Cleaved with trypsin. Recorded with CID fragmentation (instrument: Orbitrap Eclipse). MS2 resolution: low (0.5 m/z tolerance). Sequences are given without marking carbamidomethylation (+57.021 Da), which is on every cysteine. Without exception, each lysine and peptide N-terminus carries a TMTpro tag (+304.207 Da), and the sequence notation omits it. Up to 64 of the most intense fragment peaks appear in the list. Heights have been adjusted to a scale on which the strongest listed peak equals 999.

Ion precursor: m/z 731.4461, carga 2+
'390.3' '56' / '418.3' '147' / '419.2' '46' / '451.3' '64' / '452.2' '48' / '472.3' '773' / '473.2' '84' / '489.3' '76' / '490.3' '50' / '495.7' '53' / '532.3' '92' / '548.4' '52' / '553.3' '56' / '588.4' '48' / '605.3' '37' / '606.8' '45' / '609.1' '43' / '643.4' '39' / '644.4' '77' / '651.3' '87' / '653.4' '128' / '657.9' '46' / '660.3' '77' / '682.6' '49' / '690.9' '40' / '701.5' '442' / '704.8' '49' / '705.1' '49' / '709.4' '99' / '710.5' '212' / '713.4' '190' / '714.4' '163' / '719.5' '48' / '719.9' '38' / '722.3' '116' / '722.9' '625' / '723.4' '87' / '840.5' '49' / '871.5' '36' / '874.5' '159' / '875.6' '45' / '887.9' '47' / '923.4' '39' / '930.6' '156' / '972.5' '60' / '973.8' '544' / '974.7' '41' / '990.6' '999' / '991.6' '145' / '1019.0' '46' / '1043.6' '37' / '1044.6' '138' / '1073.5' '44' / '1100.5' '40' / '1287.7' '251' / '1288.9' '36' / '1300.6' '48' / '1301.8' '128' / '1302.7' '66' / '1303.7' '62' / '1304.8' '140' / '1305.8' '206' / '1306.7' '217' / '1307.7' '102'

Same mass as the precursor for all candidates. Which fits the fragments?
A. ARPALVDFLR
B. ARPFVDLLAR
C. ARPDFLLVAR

The answer is B. Matched b and y ions per candidate: 4 for A, 9 for B and 5 for C.

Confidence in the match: 0.95
Fragment matches:
472.3  y4
930.6  y8
532.3  b2
990.6  b6
1287.7  b9
972.5  b6-H2O
722.9  prec-H2O++
473.2  y4 M+1
991.6  b6 M+1